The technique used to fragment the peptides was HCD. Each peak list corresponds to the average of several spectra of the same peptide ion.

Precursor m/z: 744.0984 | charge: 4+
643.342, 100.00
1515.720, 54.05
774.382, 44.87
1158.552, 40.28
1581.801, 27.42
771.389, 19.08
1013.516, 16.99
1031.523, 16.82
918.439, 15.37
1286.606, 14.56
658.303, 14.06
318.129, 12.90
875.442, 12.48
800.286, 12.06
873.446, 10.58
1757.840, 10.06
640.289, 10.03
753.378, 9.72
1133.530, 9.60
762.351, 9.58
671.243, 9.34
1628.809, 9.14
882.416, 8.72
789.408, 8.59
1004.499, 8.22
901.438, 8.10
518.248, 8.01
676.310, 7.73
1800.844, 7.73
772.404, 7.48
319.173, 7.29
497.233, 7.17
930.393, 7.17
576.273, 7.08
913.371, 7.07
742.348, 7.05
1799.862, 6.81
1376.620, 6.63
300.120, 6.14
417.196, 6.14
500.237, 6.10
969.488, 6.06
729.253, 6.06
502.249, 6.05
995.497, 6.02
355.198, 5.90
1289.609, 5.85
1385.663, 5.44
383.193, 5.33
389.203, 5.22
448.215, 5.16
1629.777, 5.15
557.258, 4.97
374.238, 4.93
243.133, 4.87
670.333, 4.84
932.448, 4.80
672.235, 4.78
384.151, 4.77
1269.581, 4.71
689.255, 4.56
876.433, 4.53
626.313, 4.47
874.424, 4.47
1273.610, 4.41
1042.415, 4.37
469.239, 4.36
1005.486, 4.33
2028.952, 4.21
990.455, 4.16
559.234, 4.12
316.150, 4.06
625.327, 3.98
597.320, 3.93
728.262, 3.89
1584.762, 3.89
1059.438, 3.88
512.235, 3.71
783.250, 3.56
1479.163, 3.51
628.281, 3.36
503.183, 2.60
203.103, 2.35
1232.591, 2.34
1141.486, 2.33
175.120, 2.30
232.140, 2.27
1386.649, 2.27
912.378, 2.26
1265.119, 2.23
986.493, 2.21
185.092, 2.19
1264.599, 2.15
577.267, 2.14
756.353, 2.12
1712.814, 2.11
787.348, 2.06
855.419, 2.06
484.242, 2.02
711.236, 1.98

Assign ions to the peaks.
175.120 y1 +R, 232.140 y2 +G, 319.173 y3 +S, 448.215 y4 +E, 576.273 y5 +Q, 762.351 y6 +W, 875.442 y7 +L, 990.455 y8 +D, 1286.606 y11 +QPA, 1385.663 y12 +V, 1581.801 y14 +PV, 689.255 b6, 930.393 b9 +GAI, 1059.438 b10 +E, 1269.581 y11-NH3, 671.243 b6-H2O, 672.235 b6-NH3, 728.262 b7-H2O, 729.253 b7-NH3, 800.286 b8-NH3, 912.378 b9-H2O, 913.371 b9-NH3, 1042.415 b10-NH3, 1141.486 b11-NH3, 316.150 int. EVS, 577.267 y5+i, 876.433 y7+i, 1386.649 y12+i

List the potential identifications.
EEMNNAGAIEVSM(ox)PVVQPADLWQESGR
Confidence: near certain, 98%

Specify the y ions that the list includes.
y1, y2, y3, y4, y5, y6, y7, y8, y11, y12 and y14.